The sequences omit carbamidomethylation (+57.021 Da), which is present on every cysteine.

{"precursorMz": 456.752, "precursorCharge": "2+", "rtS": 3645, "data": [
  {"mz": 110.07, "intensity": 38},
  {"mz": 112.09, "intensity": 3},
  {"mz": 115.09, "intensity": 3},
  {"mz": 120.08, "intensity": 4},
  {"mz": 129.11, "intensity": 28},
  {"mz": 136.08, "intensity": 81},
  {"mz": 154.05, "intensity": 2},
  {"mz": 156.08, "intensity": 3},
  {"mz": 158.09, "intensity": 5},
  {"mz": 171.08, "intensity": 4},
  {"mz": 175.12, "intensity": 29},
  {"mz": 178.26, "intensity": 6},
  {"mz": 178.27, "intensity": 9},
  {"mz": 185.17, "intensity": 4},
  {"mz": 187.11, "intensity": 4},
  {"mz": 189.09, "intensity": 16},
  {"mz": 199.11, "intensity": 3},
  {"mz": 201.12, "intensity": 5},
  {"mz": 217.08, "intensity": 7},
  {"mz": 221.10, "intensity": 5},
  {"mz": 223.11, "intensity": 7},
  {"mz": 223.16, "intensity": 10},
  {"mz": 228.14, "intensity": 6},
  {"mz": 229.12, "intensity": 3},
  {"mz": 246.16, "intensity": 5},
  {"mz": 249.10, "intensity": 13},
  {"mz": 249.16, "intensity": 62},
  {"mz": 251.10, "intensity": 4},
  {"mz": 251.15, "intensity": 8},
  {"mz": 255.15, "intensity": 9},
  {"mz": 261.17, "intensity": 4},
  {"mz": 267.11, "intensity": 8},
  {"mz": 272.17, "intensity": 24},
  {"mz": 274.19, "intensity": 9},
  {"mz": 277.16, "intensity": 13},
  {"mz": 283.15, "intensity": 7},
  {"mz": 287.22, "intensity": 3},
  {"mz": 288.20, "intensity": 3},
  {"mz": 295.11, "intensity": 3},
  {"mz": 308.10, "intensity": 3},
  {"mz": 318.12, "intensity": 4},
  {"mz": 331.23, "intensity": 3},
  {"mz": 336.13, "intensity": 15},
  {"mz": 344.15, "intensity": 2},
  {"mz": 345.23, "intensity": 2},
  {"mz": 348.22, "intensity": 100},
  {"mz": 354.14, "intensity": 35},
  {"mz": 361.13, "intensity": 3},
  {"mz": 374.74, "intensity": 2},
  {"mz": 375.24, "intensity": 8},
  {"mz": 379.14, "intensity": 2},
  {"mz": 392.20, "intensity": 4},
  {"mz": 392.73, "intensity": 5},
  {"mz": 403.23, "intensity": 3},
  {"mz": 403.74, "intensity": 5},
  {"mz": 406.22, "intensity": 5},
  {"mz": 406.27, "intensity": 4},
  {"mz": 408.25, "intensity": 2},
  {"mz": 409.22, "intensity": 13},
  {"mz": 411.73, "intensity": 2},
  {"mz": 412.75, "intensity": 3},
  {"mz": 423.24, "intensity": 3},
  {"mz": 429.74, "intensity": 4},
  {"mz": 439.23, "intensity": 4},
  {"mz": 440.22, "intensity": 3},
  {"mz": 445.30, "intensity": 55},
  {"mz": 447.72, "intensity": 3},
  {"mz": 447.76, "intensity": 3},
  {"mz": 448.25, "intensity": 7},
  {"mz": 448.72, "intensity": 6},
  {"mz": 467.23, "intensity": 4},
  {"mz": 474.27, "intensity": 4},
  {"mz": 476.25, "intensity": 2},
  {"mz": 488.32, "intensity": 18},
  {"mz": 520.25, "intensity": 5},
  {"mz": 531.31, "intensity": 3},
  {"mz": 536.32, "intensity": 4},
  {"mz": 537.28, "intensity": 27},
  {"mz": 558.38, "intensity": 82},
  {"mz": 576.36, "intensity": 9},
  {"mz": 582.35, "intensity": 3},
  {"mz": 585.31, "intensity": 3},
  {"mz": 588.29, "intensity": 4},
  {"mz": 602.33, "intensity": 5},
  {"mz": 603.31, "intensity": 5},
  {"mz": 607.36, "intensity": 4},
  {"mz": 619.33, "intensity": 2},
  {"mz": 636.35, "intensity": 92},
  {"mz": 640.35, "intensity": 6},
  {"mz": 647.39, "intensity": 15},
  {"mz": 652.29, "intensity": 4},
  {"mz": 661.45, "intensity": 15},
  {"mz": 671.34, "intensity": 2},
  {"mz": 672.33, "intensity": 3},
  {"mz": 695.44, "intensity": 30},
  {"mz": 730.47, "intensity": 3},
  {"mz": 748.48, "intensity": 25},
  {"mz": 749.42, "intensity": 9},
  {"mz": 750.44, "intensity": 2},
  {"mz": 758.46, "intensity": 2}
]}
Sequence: YIVQYAR, high
Mods: none
Bonds covered: 5 of 6
Peak identities:
| m/z | ion |
|---|---|
| 112.09 | immonium R-NH3 |
| 136.08 | immonium Y |
| 158.09 | y1-NH3 |
| 175.12 | y1 |
| 246.16 | y2 |
| 249.16 | a2 |
| 277.16 | b2 |
| 392.20 | y3-NH3 |
| 409.22 | y3 |
| 520.25 | y4-NH3 |
| 537.28 | y4 |
| 619.33 | y5-NH3 |
| 636.35 | y5 |

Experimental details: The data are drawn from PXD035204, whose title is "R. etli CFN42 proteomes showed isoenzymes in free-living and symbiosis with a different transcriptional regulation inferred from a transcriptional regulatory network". This one is from Rhizobium etli CFN 42. Recorded for this sample: strain: CFN42; material: bacteroids from root nodules; setting: symbiosis with Phaseolus vulgaris; time: 18 days post-inoculation. Digestion was done with trypsin. Recorded with HCD fragmentation (instrument: LTQ).